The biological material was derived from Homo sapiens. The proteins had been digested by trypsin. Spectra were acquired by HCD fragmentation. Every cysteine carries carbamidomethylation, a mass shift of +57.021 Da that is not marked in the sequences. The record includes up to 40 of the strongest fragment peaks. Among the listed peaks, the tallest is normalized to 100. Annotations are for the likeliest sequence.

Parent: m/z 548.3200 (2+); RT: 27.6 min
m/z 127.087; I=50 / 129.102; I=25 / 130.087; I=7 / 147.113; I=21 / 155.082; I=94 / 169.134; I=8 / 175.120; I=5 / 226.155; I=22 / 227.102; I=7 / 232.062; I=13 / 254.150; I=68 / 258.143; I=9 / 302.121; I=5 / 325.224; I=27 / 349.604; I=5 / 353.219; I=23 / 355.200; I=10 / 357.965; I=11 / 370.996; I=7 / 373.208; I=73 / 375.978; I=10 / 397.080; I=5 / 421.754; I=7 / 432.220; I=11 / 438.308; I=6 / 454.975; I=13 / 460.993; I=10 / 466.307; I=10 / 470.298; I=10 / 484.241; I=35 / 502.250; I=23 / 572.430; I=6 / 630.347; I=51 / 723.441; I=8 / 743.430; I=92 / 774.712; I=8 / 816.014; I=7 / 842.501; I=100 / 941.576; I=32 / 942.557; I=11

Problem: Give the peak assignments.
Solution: a2 = 127.087, y1-H2O = 129.102, y1-NH3 = 130.087, y1 = 147.113, b2 = 155.082, a3 = 226.155, internal-EP = 227.102, b3 = 254.150, y2-H2O = 258.143, a4 = 325.224, b4 = 353.219, y3-H2O = 355.200, y3 = 373.208, y7++ = 421.754, a5 = 438.308, b5 = 466.307, internal-VLKE = 470.298, y4-H2O = 484.241, y4 = 502.250, y5 = 630.347, b7 = 723.441, y6 = 743.430, y7 = 842.501, y8 = 941.576

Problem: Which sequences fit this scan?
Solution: GPVVLKEPEK
Conf.: fairly high, 90%

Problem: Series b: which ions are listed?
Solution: b2, b3, b4, b5 and b7.

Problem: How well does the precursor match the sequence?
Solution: Theoretical m/z = 548.3241, thus error = -7.4 ppm.